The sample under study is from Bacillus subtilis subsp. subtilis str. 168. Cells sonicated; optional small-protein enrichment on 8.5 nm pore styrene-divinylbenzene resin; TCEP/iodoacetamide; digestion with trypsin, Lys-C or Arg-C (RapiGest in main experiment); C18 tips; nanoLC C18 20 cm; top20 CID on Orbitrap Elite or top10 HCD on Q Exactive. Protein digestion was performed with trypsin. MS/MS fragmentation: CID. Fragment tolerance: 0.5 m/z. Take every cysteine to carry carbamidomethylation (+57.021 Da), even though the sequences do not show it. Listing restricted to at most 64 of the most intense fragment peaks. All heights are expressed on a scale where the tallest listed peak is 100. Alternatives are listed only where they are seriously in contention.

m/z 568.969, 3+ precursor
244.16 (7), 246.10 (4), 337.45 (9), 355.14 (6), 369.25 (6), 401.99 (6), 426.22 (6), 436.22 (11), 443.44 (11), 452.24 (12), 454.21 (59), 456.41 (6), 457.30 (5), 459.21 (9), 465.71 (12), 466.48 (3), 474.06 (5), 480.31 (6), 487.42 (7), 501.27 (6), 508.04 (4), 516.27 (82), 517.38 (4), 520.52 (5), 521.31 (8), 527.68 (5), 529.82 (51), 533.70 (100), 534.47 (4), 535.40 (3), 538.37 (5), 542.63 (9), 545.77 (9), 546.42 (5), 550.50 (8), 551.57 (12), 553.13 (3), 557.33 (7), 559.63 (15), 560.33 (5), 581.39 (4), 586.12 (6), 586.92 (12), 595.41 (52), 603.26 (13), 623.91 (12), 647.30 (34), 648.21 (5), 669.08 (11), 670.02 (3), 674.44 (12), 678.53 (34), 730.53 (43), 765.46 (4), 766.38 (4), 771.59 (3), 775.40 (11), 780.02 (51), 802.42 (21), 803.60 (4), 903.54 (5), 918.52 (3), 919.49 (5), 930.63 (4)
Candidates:
1. RLVSFAQQQMGGRVQ	99%
Modified residues: none
Formula: C72H121N25O21S
Calculated mass: 1703.8890 Da
Bond coverage: 11 of 14
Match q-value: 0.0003
Protein: Small, acid-soluble spore protein B (sspB, P04832)
Location: 53-67
Species: Bacillus subtilis
Measured neutral mass: 1703.885 Da
Ion assignments:
246.10	y(2)
369.25	b(3)
452.24	y(8)(2+)
456.41	b(4)
459.21	y(4)
465.71	b(8)(2+)
516.27	y(5)
517.38	y(5) isotope
529.82	b(9)(2+)
551.57	y(10)(2+)
595.41	b(10)(2+)
603.26	b(5)
623.91	b(11)(2+)
647.30	y(6)
648.21	y(6) isotope
669.08	y(12)(2+)
674.44	b(6)
730.53	b(13)(2+)
775.40	y(7)
780.02	b(14)(2+)
802.42	b(7)
803.60	b(7) isotope
903.54	y(8)
930.63	b(8)